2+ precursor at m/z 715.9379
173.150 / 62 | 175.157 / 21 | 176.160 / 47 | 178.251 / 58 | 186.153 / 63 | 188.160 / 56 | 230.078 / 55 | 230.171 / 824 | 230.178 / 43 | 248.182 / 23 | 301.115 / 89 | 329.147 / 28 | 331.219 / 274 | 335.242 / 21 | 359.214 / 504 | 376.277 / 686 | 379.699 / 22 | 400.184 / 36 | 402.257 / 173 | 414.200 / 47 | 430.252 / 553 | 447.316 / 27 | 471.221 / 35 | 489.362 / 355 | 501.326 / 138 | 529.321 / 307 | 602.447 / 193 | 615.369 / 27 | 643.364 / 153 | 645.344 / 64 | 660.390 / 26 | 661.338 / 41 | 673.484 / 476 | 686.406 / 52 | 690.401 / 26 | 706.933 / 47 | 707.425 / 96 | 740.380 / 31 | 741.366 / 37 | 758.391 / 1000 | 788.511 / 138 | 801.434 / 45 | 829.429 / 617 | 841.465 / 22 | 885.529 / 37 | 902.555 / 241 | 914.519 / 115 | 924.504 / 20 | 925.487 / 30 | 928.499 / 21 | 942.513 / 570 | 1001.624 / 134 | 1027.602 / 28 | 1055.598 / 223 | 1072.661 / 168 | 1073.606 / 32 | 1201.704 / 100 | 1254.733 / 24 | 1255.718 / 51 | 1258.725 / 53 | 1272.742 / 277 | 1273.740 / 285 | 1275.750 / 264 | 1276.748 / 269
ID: [TMT6plex]-EAVNDALIK[TMT6plex] 99%
Molecular formula: C58[13C]8H113N13[15N]2O19 | Theoretical neutral mass: 1429.8546 Da | Mass error: +4.6 ppm | Matched intensity: 80% | Backbone bonds with an ion: 8 of 8 | Organism: Desulfitobacterium hafniense | Residues the ladder does not order: none
Peak assignments:
* 230.078 = internal-ND
* 230.171 = intact tag
* 301.115 = internal-NDA
* 329.147 = internal-VND
* 331.219 = a1
* 359.214 = b1
* 376.277 = y1
* 400.184 = internal-AVND
* 402.257 = a2
* 414.200 = internal-NDAL
* 430.252 = b2
* 489.362 = y2
* 501.326 = a3
* 529.321 = b3
* 602.447 = y3
* 615.369 = a4
* 643.364 = b4
* 673.484 = y4
* 706.933 = prec-H2O(2+)
* 707.425 = prec-NH3(2+)
* 740.380 = b5-H2O
* 741.366 = b5-NH3
* 758.391 = b5
* 788.511 = y5
* 801.434 = a6
* 829.429 = b6
* 885.529 = y6-NH3
* 902.555 = y6
* 914.519 = a7
* 924.504 = b7-H2O
* 925.487 = b7-NH3
* 942.513 = b7
* 1001.624 = y7
* 1027.602 = a8
* 1055.598 = b8
* 1072.661 = y8

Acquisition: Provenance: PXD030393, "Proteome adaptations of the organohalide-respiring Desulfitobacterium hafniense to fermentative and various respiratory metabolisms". The sample is from Desulfitobacterium hafniense DCB-2. Cell pellets sonicated, SDS-solubilised, FASP digestion with Lys-C/trypsin, TMT10plex labelling, pooled, OFF-Gel fractionation into 12 fractions; nano RP C18 LC on Orbitrap Fusion Lumos, top-speed DDA with HCD. Sample details: strain: DCB-2; material: cells; extract: OFF-Gel peptide fraction; fraction: 01. Peptides were produced with trypsin as the protease. Mass spectrometer: Orbitrap Fusion Lumos. Fragmentation method: HCD.